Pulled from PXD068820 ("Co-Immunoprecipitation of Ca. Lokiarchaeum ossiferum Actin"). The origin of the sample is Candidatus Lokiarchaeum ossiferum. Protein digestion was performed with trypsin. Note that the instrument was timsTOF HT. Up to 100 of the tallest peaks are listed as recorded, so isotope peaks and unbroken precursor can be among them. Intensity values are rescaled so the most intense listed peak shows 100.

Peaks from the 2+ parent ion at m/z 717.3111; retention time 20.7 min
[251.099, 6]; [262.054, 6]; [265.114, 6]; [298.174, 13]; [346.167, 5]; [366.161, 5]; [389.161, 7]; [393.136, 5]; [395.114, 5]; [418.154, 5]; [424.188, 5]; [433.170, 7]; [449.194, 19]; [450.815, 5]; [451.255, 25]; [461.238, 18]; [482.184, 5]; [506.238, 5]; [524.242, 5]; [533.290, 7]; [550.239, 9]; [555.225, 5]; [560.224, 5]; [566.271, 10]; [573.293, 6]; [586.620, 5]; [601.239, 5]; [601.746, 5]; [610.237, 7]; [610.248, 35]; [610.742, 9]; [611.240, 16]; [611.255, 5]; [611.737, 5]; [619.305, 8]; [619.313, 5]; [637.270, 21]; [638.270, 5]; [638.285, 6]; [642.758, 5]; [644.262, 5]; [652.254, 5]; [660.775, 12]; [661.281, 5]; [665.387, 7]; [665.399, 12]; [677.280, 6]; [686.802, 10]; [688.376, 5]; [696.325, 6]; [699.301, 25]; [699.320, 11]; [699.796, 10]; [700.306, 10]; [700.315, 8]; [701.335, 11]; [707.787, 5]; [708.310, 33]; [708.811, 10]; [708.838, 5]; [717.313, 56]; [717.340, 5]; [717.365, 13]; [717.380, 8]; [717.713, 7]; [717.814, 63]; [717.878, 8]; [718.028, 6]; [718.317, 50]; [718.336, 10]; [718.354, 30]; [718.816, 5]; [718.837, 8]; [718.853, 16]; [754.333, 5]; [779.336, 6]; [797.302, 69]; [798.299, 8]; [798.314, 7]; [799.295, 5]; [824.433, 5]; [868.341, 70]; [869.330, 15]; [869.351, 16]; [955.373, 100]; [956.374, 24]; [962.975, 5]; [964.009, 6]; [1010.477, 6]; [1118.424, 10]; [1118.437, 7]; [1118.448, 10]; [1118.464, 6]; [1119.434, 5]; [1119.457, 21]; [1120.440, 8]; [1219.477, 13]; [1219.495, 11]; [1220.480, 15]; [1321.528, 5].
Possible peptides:
  ITTYSAC(+57.02)STC(+57.02)NR: almost certain
Molecular formula: C56H92N18O22S2; Monoisotopic mass: 1432.6075 Da; Intensity explained: 46%; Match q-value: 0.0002; Organism: Candidatus Lokiarchaeum; Precursor neutral mass: 1432.608 Da
Assignments: b3-H2O = 298.174, y3 = 449.194, b4-H2O = 461.238, y4 = 550.239, y10-H2O^2 = 601.239, y10-H2O^2+i = 601.746, y10^2 = 610.248, b6-H2O = 619.305, y5 = 637.270, y5+i = 638.270, y11-NH3^2 = 652.254, y11^2 = 660.775, y11^2+i = 661.281, prec-H2O^2 = 708.310, prec-H2O^2+i = 708.811, prec^2 = 717.313, b7-H2O = 779.336, y6 = 797.302, y6+i = 798.299, y7 = 868.341, y7+i = 869.351, y8 = 955.373, y8+i = 956.374, y9 = 1118.437, y9+i = 1119.434, y10 = 1219.477, y10+i = 1220.480